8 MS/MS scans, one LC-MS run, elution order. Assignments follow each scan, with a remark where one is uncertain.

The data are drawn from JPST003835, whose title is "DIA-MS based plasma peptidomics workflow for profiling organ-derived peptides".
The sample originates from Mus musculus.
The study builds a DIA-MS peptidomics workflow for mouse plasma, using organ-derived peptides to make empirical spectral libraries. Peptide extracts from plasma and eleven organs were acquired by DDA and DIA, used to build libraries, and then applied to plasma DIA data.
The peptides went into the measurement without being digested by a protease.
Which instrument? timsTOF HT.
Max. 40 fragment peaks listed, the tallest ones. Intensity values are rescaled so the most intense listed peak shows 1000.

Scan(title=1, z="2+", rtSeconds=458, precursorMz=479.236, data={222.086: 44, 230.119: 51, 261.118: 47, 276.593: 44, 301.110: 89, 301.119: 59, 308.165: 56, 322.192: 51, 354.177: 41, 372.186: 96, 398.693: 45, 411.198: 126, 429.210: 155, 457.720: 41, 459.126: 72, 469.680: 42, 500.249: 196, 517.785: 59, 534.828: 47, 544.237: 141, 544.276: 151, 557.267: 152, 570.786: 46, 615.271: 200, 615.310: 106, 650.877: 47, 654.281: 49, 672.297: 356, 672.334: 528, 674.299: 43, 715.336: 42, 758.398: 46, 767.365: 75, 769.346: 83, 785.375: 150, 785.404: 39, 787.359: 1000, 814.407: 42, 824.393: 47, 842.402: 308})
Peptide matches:
- GLDGAKGDAGP, very strong, 99%
Modified residues: none | Formula: C39H64N12O16 | Matched intensity: 52% | Order taken from the database: G1-L2, K6-A9
Explained peaks: 372.186 internal-DGAK; 544.276 y6; 615.310 y7; 672.334 y8; 767.365 b9-18; 769.346 y9-18; 785.375 b9; 787.359 y9; 814.407 a10; 824.393 b10-18; 842.402 b10

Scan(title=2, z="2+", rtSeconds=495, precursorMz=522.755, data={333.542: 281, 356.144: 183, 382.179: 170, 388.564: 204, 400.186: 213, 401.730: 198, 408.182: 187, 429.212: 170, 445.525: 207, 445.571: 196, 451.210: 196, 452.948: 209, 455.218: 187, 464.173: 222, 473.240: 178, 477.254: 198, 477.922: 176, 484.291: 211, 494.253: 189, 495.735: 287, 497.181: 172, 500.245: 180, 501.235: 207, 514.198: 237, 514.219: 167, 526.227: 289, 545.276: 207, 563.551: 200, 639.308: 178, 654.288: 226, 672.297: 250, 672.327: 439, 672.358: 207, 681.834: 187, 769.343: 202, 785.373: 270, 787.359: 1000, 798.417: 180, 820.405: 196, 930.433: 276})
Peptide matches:
- SGLDGAKGDAGP, moderate, 75%
Explained peaks: 501.235 b6; 672.327 y8; 769.343 y9-18; 787.359 y9

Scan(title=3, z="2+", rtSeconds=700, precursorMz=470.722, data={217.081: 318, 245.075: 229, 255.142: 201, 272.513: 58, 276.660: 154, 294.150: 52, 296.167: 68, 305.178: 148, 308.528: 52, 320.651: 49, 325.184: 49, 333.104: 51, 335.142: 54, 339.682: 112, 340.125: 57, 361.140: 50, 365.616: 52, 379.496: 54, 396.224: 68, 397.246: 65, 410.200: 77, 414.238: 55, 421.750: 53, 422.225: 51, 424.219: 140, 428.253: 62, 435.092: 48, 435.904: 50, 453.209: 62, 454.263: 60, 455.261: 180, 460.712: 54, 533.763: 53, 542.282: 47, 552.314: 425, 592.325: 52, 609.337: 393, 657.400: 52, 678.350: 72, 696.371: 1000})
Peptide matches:
- DESGPSIVH, strong, 95%
Modified residues: none | Formula: C39H61N11O16 | Matched intensity: 65% | Order taken from the database: D1-E2, S6-I7, V8-H9
Explained peaks: 217.081 a2; 245.075 b2; 255.142 y2; 276.660 y5^2; 296.167 y6-18^2; 339.682 y7-18^2; 397.246 internal-PSIV; 455.261 y4; 552.314 y5; 609.337 y6; 678.350 y7-18; 696.371 y7

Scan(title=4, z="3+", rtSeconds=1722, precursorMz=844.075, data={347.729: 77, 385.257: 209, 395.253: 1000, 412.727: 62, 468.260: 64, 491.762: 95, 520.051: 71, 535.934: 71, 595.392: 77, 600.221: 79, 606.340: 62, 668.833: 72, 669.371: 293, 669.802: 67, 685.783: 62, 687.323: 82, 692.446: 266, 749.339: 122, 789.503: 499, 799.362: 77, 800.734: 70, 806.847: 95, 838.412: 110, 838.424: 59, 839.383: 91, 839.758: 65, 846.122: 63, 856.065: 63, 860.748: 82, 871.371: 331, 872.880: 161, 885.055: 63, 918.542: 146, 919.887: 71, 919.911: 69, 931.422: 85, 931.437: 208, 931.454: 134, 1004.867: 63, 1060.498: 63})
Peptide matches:
- IVRGDQPGASGDNDDDEPPPLPRL, strong, 90%
Modified residues: none | Formula: C106H168N32O40 | Matched intensity: 62% | Order taken from the database: I1-Q6, P7-D15, P20-L21, P22-L24
Explained peaks: 385.257 y3; 395.253 y7^2; 595.392 y5; 669.371 b6; 692.446 y6; 749.339 b15^2; 789.503 y7; 806.847 b16^2; 838.412 parent-17^3; 871.371 b17^2; 918.542 y8; 919.887 b18^2; 931.437 y18^2

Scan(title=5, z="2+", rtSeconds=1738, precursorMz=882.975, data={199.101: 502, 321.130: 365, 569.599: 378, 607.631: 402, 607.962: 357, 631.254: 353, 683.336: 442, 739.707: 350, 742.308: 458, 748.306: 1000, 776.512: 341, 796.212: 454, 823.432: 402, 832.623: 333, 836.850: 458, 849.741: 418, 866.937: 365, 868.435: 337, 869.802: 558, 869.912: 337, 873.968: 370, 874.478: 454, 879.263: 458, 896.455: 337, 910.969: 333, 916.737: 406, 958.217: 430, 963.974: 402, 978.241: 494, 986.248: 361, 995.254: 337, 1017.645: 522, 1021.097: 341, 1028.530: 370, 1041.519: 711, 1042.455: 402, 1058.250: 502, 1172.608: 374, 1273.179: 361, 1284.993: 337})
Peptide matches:
- LQVLGPKPALPEGTEDT, weak, 60%
Explained peaks: 748.306 y7; 823.432 b16^2; 873.968 parent-18^2; 1017.645 b10

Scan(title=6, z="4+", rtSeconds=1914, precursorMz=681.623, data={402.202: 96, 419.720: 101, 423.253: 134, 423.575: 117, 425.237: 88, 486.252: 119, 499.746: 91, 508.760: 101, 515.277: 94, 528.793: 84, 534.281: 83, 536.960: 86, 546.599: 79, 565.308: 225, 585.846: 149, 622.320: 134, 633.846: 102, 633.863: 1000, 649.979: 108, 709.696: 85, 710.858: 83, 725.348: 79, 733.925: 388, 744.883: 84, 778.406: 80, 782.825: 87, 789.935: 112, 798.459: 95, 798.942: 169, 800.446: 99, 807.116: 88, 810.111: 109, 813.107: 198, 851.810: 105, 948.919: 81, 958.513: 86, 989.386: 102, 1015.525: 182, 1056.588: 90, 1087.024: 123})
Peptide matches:
- SSLNLRETNLESLPLVDTHSKRTL, strong, 90%
Modified residues: none | Formula: C116H199N35O40 | Matched intensity: 39% | Order taken from the database: S1-N4, L5-N9, S12-L13, P14-L15, V16-L24
Explained peaks: 402.202 b4; 499.746 b9-17^2; 528.793 y9^2; 633.863 y11^2; 733.925 y13^2; 789.935 y14-17^2; 798.459 y14^2; 1015.525 b9; 1056.588 y9

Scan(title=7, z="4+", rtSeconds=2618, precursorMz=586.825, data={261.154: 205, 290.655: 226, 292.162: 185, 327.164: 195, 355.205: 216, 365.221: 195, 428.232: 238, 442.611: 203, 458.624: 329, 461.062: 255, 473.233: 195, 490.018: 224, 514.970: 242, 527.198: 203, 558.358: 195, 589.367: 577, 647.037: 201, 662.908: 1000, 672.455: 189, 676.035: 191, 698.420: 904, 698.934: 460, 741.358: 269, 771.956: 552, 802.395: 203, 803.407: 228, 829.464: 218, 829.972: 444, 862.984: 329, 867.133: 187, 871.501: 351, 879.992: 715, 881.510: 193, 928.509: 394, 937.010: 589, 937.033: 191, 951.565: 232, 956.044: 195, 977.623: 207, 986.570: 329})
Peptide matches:
- TLASVNTDFAFSLYKKLALKN, strong, 90%
Modified residues: none | Formula: C109H174N26O31 | Matched intensity: 47% | Order taken from the database: T1-V5, S12-L13, Y14-K16, L17-L19, K20-N21
Explained peaks: 261.154 y2; 514.970 y13^3; 558.358 y5; 589.367 y10^2; 662.908 y11^2; 698.420 y12^2; 771.956 y13^2; 802.395 b8; 829.464 y14^2; 879.992 y15^2; 928.509 y16-17^2; 937.010 y16^2; 977.623 y8

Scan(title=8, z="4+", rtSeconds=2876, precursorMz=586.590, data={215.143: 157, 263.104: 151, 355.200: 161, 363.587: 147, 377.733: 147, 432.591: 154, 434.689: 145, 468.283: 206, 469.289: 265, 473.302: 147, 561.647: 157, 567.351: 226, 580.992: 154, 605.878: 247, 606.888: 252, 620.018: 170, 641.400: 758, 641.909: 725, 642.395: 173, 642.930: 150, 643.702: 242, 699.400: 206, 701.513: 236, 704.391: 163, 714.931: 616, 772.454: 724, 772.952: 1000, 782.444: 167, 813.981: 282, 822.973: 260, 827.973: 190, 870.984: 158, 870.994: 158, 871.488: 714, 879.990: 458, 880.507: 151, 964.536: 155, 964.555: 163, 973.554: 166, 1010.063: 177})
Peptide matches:
- LTLASVNTDFAFSLYKKLALK, strong, 90%
Modified residues: none | Formula: C111H179N25O30 | Matched intensity: 56% | Order taken from the database: L1-S5, F12-K21
Explained peaks: 263.104 internal-DF; 468.283 b5-18; 567.351 b6-18; 605.878 y10^2; 620.018 y16^3; 641.400 y11^2; 699.400 b7; 714.931 y12^2; 772.454 y13^2; 772.952 y13^2 isotope; 782.444 b8-18; 822.973 y14^2; 870.984 y15-18^2; 871.488 y15-17^2; 879.990 y15^2; 964.536 y17-17^2